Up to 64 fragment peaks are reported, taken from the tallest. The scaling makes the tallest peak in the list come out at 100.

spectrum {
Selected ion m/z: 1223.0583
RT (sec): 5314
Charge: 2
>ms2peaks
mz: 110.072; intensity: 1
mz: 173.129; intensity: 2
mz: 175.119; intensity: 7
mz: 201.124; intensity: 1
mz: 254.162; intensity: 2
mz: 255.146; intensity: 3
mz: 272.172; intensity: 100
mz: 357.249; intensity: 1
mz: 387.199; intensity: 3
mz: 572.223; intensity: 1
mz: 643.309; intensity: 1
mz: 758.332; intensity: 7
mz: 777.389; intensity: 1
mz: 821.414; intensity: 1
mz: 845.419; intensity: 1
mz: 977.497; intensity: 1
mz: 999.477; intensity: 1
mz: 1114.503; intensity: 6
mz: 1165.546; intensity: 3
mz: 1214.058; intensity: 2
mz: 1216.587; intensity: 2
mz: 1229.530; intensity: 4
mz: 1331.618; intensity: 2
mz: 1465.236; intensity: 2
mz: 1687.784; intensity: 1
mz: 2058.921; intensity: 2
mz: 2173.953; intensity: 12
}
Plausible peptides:
* DRLEEDLQDDEIEMLVDDPR (secure, 98%)
Modified residues: none | Monoisotopic mass: 2444.1013 Da | Precursor mass error: +0.3 ppm | Explained intensity: 93% | Bonds covered: 10 of 19 | Order not shown by the fragments: R2-E5, L7-Q8, E11-E13, M14-D17
Matched peaks: 175.12 y1; 272.17 y2; 387.20 y3; 845.42 y7; 1216.59 y10; 1331.62 y11; 1687.78 y14; 1165.55 y19^2; 643.31 b5; 758.33 b6; 999.48 b8; 1114.50 b9; 1229.53 b10; 2058.92 b17; 2173.95 b18; 254.16 y2-18; 255.15 y2-17; 1214.06 parent-18^2

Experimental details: The sample was sourced from Homo sapiens. Sample conditions: material: bladder tissue; method: LC-MS/MS, Q Exactive HF. Protein cleavage by trypsin. These are HCD spectra.